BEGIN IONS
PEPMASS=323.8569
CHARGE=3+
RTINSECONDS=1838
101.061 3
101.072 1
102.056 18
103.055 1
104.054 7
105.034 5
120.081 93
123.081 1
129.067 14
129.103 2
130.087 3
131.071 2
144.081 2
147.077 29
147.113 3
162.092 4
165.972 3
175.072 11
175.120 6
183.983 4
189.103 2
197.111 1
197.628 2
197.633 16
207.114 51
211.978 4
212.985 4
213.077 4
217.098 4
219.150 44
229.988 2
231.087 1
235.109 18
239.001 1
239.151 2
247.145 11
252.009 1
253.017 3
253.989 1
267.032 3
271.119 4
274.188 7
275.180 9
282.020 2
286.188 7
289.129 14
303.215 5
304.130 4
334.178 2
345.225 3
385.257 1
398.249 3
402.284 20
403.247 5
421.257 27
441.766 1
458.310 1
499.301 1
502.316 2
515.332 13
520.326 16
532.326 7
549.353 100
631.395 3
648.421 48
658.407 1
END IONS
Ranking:
1. SSFVFVRK | 0.99
Chemical formula: C46H72N12O11
Calculated mass: 968.5444 Da
Matched intensity: 70%
Bonds covered: 7 of 7
Organism: Homo sapiens
Measured neutral mass: 968.549 Da
Residues the ladder does not order: none
Interpreted peaks: 120.081 is F immonium; 129.103 is y1-H2O+; 130.087 is y1-NH3+; 147.077 is a2+; 147.113 is y1+; 175.072 is b2+; 207.114 is internal SF-CO; 217.098 is internal SF-H2O; 219.150 is internal FV-CO; 235.109 is internal SF; 247.145 is internal FV; 275.180 is y4++; 286.188 is y2-NH3+; 303.215 is y2+; 304.130 is b3-H2O+; 334.178 is internal SFV; 385.257 is y3-NH3+; 398.249 is y6++; 402.284 is y3+; 403.247 is internal FVR; 441.766 is y7++; 502.316 is internal VFVR; 532.326 is y4-NH3+; 549.353 is y4+; 631.395 is y5-NH3+; 648.421 is y5+

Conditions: Sample organism: Homo sapiens. Experimental condition: strain: HEK293; material: cells; fraction: 14. The peptides result from digestion with trypsin. Fragmentation | HCD.